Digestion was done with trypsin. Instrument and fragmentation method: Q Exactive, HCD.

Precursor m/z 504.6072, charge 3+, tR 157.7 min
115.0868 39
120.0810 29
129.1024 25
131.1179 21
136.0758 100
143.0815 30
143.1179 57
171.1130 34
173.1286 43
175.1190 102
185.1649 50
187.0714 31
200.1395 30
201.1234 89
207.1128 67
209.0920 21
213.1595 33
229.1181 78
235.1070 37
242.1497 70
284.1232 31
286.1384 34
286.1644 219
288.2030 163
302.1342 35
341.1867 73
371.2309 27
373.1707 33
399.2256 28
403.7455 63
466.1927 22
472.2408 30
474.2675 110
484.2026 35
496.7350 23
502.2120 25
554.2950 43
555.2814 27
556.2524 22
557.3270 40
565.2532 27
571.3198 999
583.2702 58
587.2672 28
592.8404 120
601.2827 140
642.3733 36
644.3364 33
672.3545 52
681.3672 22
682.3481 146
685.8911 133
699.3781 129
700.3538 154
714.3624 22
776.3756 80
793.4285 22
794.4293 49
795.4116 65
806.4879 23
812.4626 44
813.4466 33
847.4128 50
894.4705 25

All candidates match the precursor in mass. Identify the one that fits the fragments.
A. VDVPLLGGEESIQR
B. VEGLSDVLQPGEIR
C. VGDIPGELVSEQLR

Answer: B
Matched b and y ions stand at 1 for A, 12 for B and 2 for C.

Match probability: 99%
Marked peaks: 143.1179 is internal-GL-CO, 171.1130 is internal-GL, 175.1190 is y1, 185.1649 is internal-VL-CO, 187.0714 is internal-EG, 201.1234 is a2, 213.1595 is internal-VL, 229.1181 is b2, 242.1497 is internal-LQ, 284.1232 is internal-PGE, 286.1384 is b3, 286.1644 is y5^2, 288.2030 is y2, 302.1342 is internal-SDV, 341.1867 is y6-H2O^2, 371.2309 is a4, 373.1707 is internal-GLSD, 399.2256 is b4, 474.2675 is y4, 554.2950 is y5-NH3, 571.3198 is y5, 583.2702 is b6-H2O, 601.2827 is b6, 672.3545 is a7, 681.3672 is y6-H2O, 699.3781 is y6, 700.3538 is b7, 812.4626 is y7